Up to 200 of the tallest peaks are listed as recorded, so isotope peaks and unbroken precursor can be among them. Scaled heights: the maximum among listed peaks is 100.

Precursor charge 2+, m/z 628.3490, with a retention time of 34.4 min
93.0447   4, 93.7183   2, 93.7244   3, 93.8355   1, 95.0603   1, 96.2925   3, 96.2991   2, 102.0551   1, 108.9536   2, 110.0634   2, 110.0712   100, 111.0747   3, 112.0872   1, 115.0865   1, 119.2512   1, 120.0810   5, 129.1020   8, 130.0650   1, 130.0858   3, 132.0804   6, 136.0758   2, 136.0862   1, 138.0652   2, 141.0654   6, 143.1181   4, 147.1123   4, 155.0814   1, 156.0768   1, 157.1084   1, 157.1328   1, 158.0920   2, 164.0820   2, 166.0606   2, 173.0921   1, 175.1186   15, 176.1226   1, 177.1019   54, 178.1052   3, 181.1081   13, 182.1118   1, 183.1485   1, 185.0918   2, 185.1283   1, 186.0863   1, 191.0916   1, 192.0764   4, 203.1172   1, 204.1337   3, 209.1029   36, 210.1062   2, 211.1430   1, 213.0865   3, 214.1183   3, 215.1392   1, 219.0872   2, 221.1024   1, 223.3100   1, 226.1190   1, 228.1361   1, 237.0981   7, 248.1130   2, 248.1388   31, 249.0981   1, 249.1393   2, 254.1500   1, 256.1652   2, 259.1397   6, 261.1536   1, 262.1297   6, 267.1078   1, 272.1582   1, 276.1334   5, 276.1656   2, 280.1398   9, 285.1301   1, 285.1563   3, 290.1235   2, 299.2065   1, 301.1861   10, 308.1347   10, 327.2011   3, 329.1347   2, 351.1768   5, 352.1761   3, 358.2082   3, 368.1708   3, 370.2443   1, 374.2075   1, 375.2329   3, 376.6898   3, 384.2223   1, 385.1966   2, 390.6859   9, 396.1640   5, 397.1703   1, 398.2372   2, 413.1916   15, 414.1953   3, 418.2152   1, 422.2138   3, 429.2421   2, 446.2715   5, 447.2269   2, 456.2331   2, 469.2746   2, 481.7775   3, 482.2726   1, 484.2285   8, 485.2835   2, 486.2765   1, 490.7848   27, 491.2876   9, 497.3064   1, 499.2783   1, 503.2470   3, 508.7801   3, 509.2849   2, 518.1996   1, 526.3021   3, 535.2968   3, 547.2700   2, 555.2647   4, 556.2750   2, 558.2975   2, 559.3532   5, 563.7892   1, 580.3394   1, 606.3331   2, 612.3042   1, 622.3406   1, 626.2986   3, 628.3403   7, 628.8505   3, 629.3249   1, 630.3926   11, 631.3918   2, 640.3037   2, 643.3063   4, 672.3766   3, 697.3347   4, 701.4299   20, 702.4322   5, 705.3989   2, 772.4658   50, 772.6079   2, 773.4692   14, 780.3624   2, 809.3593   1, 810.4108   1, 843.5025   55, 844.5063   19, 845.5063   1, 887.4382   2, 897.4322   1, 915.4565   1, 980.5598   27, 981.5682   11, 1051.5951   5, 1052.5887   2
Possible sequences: {"[Carbamidomethyl]-FAHAAAAIAVTR": "85%"}
Mods: carbamidomethylation on the N-terminus | Monoisotopic mass: 1254.6833 Da | Error: +0.1 ppm | Matched intensity: 73% | Bonds covered: 11 of 11 | Protein match: Ribokinase (rbsK, P0A9J7) | Residues: 277-288 | Order not shown by the fragments: none
Ions assigned:
110.0712  Imm-H
111.0747  Imm-H M+1
112.0872  Imm-R-NH3
120.0810  Imm-F
157.1084  y1-H2O
157.1328  internal AI-CO
158.0920  y1-NH3
175.1186  y1
176.1226  y1 M+1
177.1019  a1
178.1052  a1 M+1
181.1081  internal AH-CO
182.1118  internal AH-CO M+1
185.1283  internal AI
209.1029  internal AH
210.1062  internal AH M+1
214.1183  internal AAA
248.1388  a2
249.1393  a2 M+1
254.1500  internal AVT-H2O
256.1652  internal AAI
259.1397  y2-NH3
272.1582  internal AVT
276.1334  b2
276.1656  y2
280.1398  internal AHA
285.1563  internal AAAA
327.2011  internal AAAI
351.1768  internal AHAA
358.2082  y3-NH3
375.2329  y3
385.1966  a3
413.1916  b3
414.1953  b3 M+1
429.2421  y4-NH3
446.2715  y4
456.2331  a4
481.7775  y10-H2O++
482.2726  y10-NH3++
484.2285  b4
490.7848  y10++
491.2876  y10++ M+1
526.3021  y11++
555.2647  b5
559.3532  y5
626.2986  b6
630.3926  y6
631.3918  y6 M+1
697.3347  b7
701.4299  y7
702.4322  y7 M+1
772.4658  y8
773.4692  y8 M+1
843.5025  y9
844.5063  y9 M+1
845.5063  y9 M+2
980.5598  y10
981.5682  y10 M+1
1051.5951  y11

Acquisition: The sample was taken from Escherichia coli. Protease: trypsin. Fragmentation: HCD; instrument: Q Exactive.